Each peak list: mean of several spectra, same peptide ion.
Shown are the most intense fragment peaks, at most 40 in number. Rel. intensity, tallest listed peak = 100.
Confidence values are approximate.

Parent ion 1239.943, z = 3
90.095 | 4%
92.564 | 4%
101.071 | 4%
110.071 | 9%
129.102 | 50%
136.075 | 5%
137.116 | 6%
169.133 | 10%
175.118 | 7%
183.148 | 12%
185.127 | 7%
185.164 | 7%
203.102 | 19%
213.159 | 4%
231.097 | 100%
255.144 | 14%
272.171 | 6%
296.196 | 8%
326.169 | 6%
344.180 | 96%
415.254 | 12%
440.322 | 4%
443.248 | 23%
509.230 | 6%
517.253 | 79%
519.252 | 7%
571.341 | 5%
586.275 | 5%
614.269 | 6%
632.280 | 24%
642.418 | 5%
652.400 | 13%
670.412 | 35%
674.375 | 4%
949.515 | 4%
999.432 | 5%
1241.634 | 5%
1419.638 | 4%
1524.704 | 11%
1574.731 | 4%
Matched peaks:
231.097  b2
344.180  b3
517.253  y5
670.412  b6
632.280  y6
443.248  b4
203.102  a2
255.144  y2-NH3
652.400  b6-H2O
415.254  a4
1524.704  y28^2
296.196  internal-PVV
185.164  internal-LV-CO
175.118  y1
326.169  b3-H2O
272.171  y2
509.230  y9^2
642.418  a6
999.432  y9-H2O
571.341  b5
440.322  internal-LVKV
1419.638  y26^2
101.071  imm Q
213.159  internal-LV
Call: TELVKVPLPVVAQTAPEQQEENNADNRDN[Deamidated]GGMPR
Probability: 0.90
Molecular formula: C155H253N47O57S
Bonds covered: 11 of 33
Residues the ladder does not order: T1-E2, P7-L8, P9-D25, N26-D28, G30-M32

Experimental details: The sample is from Escherichia coli. The peptide ions were fragmented by HCD.